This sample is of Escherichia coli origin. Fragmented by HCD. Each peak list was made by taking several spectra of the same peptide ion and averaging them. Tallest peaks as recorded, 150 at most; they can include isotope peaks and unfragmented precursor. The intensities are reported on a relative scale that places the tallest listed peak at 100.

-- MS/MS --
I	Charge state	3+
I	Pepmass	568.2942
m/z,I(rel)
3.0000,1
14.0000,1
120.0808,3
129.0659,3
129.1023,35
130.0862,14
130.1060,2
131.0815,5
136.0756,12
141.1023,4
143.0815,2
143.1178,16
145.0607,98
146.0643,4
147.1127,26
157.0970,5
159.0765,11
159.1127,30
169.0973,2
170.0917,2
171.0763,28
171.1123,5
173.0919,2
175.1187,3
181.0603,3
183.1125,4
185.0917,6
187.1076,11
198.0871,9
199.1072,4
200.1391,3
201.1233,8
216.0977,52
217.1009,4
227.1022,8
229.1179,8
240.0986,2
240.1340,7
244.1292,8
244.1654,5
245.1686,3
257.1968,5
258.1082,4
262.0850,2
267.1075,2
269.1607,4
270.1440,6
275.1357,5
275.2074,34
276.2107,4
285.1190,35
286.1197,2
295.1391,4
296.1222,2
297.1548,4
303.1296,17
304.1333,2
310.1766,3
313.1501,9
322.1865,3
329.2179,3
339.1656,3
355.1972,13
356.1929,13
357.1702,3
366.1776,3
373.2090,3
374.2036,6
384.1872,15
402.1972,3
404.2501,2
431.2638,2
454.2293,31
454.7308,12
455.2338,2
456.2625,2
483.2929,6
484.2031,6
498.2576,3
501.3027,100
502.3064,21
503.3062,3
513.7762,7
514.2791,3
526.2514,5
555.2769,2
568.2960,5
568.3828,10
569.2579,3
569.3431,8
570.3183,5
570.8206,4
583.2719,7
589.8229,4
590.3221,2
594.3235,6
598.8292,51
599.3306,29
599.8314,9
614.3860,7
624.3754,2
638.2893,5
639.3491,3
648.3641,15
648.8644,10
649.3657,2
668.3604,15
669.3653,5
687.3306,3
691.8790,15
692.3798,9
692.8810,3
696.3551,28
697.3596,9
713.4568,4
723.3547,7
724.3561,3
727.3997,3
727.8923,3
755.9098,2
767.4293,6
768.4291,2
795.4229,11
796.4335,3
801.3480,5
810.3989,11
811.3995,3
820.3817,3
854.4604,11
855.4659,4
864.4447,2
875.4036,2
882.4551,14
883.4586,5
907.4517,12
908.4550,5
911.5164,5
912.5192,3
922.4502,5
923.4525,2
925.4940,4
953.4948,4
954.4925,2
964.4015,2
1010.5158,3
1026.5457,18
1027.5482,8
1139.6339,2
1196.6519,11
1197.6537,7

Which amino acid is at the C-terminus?
Lysine [K].

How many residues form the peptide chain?
16 amino acid residues.

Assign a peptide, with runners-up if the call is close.
SGASVGIDDM[Carbamidomethyl]VIPEKK
Conf.: 0.85
Alternative assignments: SGASVGIDD[Carbamidomethyl]MVIPEKK - 0.10

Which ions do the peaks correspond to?
147.11 y1 | 275.21 y2 | 404.25 y3 | 501.30 y4 | 614.39 y5 | 713.46 y6 | 145.06 b2 | 216.10 b3 | 303.13 b4 | 402.20 b5 | 687.33 b8 | 129.10 y1-H2O | 130.09 y1-NH3 | 257.20 y2-H2O | 483.29 y4-H2O | 198.09 b3-H2O | 285.12 b4-H2O | 384.19 b5-H2O | 275.14 a4 | 374.20 a5 | 568.30 precursor 3+ | 244.13 internal SVG | 355.20 internal PEK | 130.11 y1-H2O isotope | 146.06 b2 isotope | 217.10 b3 isotope | 276.21 y2 isotope | 286.12 b4-H2O isotope | 304.13 b4 isotope | 502.31 y4 isotope | 503.31 y4 2nd isotope

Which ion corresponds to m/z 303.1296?
The ion b4 gives the peak at m/z 303.1296; it corresponds to the first 4 residues (SGAS), charge 1+.